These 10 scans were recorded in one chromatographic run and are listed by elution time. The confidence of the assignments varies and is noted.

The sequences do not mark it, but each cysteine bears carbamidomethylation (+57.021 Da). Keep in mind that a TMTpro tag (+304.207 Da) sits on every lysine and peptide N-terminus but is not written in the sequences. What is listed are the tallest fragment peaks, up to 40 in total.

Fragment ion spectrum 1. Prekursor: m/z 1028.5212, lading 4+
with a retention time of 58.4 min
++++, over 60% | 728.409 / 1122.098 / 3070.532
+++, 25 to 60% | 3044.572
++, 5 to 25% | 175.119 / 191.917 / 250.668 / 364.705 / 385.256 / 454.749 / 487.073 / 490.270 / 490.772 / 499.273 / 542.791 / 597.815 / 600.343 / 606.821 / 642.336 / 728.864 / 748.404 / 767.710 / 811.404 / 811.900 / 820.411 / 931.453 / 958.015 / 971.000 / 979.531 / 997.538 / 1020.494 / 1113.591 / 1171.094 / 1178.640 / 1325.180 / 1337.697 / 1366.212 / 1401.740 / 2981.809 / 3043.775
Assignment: HSAQPTASQAGDTTIPTATHASAQALDRPTATVS(+79.97)PLR (60%); else HSAQPTASQAGDTTIPTATHAS(+79.97)AQALDRPTATVSPLR (10%); else HSAQPTASQAGDTTIPTATHASAQALDRPTAT(+79.97)VSPLR (5%)
Matched peaks for the first candidate:
  175.119 y1
  364.705 b4++
  385.256 y3
  454.749 b6-H2O++
  490.270 b7-H2O++
  499.273 b7++
  542.791 b8++
  597.815 b9-H2O++
  600.343 b3
  606.821 b9++
  642.336 b10++
  728.409 b4
  820.411 b14-H2O++
  979.531 b7-H2O
  997.538 b7
  1122.098 y22-H3PO4++
  1171.094 y22++
  1178.640 y23-H3PO4++

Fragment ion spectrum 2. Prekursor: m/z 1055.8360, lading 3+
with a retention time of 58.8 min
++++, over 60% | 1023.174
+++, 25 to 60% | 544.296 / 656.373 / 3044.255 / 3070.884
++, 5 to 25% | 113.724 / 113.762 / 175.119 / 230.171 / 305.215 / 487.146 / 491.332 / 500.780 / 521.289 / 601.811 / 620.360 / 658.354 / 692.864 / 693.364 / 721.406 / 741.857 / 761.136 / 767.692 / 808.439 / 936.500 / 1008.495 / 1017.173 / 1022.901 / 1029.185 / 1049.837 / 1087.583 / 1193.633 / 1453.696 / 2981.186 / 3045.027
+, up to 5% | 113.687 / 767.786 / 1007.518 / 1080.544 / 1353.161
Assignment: SEVTSQSGLSNSSDS(+79.97)LDSSTRPPSVTR (98%)
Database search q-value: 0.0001; Organism: Mus musculus
Matched peaks:
  175.119 y1
  305.215 whole tag
  500.780 y9++
  521.289 b2
  544.296 y10++
  601.811 y11++
  620.360 b3
  656.373 y6
  658.354 y12++
  692.864 y13-H3PO4++
  693.364 y13-H3PO4++ iso1
  721.406 b4
  741.857 y13++
  808.439 b5
  936.500 b6
  1023.174 precursor-H3PO4+++
  1049.837 precursor-H2O+++
  1080.544 b8
  1087.583 y10
  1193.633 b9

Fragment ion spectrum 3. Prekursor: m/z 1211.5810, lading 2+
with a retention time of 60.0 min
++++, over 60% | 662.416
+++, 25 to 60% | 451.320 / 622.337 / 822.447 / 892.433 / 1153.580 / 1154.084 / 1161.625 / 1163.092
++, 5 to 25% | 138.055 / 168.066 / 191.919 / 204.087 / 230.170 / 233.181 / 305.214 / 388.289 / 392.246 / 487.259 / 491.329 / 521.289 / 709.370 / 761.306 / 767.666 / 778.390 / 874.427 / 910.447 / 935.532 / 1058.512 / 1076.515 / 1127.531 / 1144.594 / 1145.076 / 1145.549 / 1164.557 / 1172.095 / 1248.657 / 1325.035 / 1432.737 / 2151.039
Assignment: SETSS(+79.97)NPSSPEICPNK (75%); else SETSSNPS(+79.97)SPEICPNK (20%)
Organism: Mus musculus
Matched peaks for the first candidate:
  305.214 whole tag
  392.246 b1
  451.320 y1
  521.289 b2
  622.337 b3
  662.416 y3
  709.370 b4
  778.390 b5-H3PO4
  822.447 y4
  892.433 b6-H3PO4
  935.532 y5
  1076.515 b8-H3PO4
  1144.594 y7-NH3
  1161.625 y7
  1248.657 y8
  1432.737 y10

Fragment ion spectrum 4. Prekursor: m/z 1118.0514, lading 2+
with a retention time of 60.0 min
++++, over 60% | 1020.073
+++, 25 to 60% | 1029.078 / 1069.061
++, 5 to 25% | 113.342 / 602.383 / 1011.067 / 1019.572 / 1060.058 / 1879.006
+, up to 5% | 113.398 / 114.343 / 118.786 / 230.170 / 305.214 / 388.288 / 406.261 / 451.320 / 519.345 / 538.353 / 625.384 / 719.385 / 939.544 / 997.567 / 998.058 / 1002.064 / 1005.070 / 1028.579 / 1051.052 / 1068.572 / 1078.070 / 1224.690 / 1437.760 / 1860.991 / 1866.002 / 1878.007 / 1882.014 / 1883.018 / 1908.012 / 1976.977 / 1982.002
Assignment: TLT(+79.97)S(+79.97)GSRESNISSK (50%); else TLT(+79.97)SGS(+79.97)RESNISSK (45%)
Organism: Mus musculus
Matched peaks for the first candidate:
  305.214 whole tag
  406.261 b1
  451.320 y1
  519.345 b2
  538.353 y2
  602.383 b3-H3PO4
  625.384 y3
  719.385 y11-H3PO4++
  939.544 y6
  1069.061 precursor-H3PO4++
  1224.690 y8
  1437.760 y11-H3PO4

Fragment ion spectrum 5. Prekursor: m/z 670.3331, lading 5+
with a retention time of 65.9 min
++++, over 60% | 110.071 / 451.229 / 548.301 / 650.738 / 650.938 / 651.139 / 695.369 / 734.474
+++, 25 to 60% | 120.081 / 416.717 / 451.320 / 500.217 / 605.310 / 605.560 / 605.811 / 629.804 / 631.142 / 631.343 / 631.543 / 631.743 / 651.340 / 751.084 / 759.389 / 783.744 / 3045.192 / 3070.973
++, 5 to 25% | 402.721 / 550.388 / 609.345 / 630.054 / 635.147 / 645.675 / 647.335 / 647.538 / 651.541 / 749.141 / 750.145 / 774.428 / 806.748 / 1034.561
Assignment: NEFHS(+79.97)PIGLTRPSPDERES(+79.97)PSVK (80%); else NEFHS(+79.97)PIGLTRPS(+79.97)PDERESPSVK (5%)
Organism: Mus musculus
Matched peaks for the first candidate:
  110.071 H immonium
  120.081 F immonium
  416.717 b4++
  451.229 b5-H3PO4++
  451.320 y1
  500.217 b5++
  548.301 b2
  550.388 y2
  609.345 y8-H3PO4++
  650.738 precursor-H3PO4^5
  650.938 precursor-H3PO4^5 iso1
  651.139 precursor-H3PO4^5 iso2
  651.340 precursor-H3PO4^5 iso3
  695.369 b3
  734.474 y4
  783.744 y18+++

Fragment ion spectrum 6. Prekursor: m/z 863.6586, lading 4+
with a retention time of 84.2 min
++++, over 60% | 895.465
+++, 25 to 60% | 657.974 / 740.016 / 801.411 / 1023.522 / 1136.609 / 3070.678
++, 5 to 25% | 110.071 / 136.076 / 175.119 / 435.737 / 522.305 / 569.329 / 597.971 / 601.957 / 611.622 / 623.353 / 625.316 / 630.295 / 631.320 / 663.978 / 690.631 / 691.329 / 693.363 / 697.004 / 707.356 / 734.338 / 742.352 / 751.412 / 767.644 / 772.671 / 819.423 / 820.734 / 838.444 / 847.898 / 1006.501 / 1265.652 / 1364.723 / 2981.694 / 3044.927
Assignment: TYYSPVY(+79.97)RS(+79.97)PNHGTVELQGSQTALYR (55%); else TYYS(+79.97)PVYRS(+79.97)PNHGTVELQGSQTALYR (40%)
Organism: Mus musculus
Matched peaks for the first candidate:
  110.071 H immonium
  136.076 Y immonium
  175.119 y1
  522.305 y4
  569.329 b2
  623.353 y5
  742.352 b9-H3PO4++
  751.412 y6
  772.671 b16+++
  801.411 b4-H2O
  819.423 b4
  838.444 y7
  847.898 b11-H3PO4++
  895.465 y8
  1006.501 y9-NH3
  1023.522 y9
  1136.609 y10
  1265.652 y11
  1364.723 y12

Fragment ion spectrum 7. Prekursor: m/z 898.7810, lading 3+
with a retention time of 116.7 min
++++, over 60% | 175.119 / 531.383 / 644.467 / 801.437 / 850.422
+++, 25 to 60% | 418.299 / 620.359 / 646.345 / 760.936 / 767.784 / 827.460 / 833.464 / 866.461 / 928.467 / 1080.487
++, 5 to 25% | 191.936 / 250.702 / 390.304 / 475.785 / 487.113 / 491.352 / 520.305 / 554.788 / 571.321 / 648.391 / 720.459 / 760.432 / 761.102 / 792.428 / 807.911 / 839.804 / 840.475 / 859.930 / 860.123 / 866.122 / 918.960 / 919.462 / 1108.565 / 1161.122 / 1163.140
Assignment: LLLPGSS(+79.97)PSS(+79.97)PEDEVKDR (30%); else LLLPGS(+79.97)SPSS(+79.97)PEDEVKDR (20%); else LLLPGS(+79.97)S(+79.97)PSSPEDEVKDR (20%); else LLLPGSS(+79.97)PS(+79.97)SPEDEVKDR (5%)
Matched peaks for the first candidate:
  175.119 y1
  390.304 a1
  418.299 b1
  475.785 y5++
  531.383 b2
  644.467 b3
  646.345 y8++
  866.122 precursor-H3PO4+++
  866.461 precursor-H3PO4+++ iso1

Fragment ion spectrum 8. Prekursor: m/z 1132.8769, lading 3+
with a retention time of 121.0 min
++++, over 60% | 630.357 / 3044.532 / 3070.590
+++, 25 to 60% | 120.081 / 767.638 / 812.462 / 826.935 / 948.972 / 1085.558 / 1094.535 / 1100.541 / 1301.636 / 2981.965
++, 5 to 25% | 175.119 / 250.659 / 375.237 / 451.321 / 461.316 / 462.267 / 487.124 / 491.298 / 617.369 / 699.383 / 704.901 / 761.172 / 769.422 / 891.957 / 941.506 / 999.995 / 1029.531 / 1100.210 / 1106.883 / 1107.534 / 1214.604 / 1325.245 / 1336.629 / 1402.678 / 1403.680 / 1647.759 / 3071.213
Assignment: RPLLEGSGFFEDEDTSEGSELS(+79.97)PASSLR (90%)
Organism: Mus musculus
Matched peaks:
  120.081 F immonium
  175.119 y1
  375.237 y3
  461.316 b1
  462.267 y4
  630.357 y6
  699.383 y7-H3PO4
  704.901 b10++
  769.422 b11++
  812.462 y8-H3PO4
  826.935 b12++
  941.506 y9-H3PO4
  948.972 b14++
  1085.558 y11-H3PO4
  1100.210 precursor-H3PO4+++
  1100.541 precursor-H3PO4+++ iso1
  1107.534 b17++
  1214.604 y12-H3PO4
  1301.636 y13-H3PO4
  1402.678 y14-H3PO4
  1403.680 y14-H3PO4 iso1

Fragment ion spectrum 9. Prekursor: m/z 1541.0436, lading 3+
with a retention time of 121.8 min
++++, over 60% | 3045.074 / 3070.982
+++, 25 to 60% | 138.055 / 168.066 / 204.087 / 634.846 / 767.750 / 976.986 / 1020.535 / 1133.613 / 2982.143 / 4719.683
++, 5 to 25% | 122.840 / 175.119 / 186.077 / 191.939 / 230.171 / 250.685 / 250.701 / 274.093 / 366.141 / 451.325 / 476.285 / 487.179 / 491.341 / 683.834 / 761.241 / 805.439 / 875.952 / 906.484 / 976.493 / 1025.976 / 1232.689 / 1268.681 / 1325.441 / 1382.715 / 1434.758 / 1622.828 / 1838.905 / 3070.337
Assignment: KSMS(+79.97)EDAGPQESNPSADDFTSESTSDVLNTSLETVTR (55%); else KS(+79.97)MSEDAGPQESNPSADDFTSESTSDVLNTSLETVTR (30%)
Organism: Mus musculus
Matched peaks for the first candidate:
  175.119 y1
  476.285 y4
  634.846 b6-H3PO4++
  683.834 b6++
  805.439 y7
  875.952 b11-H3PO4++
  906.484 y8
  976.493 b13-H3PO4++
  976.986 b13-H3PO4++ iso1
  1020.535 y9
  1133.613 y10
  1232.689 y11
  1268.681 b6-H3PO4
  1434.758 y13
  1622.828 y15
  1838.905 y17

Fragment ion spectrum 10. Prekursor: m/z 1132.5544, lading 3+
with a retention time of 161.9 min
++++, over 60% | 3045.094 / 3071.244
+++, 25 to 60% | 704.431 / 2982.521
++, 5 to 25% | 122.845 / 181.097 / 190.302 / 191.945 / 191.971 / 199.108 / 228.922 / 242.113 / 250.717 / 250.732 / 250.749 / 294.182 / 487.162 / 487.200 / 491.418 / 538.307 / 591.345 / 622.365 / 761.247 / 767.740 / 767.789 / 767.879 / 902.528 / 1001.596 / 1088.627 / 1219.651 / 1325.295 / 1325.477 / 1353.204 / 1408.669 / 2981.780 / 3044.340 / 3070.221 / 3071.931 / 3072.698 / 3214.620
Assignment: GTQLPTVSPS(+79.97)PPVMIPTVPHTEYIEGS(+79.97)P (70%); else GTQLPTVSPS(+79.97)PPVMIPTVPHT(+79.97)EYIEGSP (10%); else GTQLPTVSPS(+79.97)PPVMIPT(+79.97)VPHTEYIEGSP (10%)
Organism: Mus musculus
Matched peaks for the first candidate:
  242.113 y3-H3PO4
  591.345 b3
  704.431 b4
  902.528 b6
  1001.596 b7
  1088.627 b8
  1408.669 y13-H3PO4

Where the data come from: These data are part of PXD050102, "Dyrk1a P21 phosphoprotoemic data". Origin (species): Mus musculus. Conditions of this sample: material: whole brain; time: postnatal day 21; extract: phosphopeptide immunoaffinity enrichment. Protease for the digest: trypsin. Precursors were fragmented using HCD; instrument: Orbitrap Fusion.